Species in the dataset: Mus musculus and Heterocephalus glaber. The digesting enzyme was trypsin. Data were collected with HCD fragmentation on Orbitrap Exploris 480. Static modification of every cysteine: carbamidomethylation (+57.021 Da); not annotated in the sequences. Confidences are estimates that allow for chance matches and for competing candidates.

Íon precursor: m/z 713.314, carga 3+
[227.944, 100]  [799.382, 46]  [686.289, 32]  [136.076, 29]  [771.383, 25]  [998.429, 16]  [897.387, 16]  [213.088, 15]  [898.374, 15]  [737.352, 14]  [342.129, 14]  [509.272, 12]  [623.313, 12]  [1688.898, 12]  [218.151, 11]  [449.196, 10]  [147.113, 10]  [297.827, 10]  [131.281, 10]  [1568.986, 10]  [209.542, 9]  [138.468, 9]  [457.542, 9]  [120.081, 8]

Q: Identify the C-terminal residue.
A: K = lysine.

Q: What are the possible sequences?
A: YAQEHGIPDETCNNYQAK (99%)

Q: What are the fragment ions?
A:
147.11,y1
218.15,y2
509.27,y4
623.31,y5
737.35,y6
897.39,y7
449.20,y7 2+
998.43,y8
686.29,b6
799.38,b7
771.38,a7
213.09,int(PD)
342.13,int(PDE)
136.08,Y immonium

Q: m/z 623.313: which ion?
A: The m/z 623.313 peak is y5, meaning the last 5 residues (NYQAK), charge 1+.

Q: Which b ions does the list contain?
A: b6 and b7.

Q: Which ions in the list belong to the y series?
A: y1, y2, y4, y5, y6, y7 and y8.

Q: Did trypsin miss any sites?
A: No site was missed.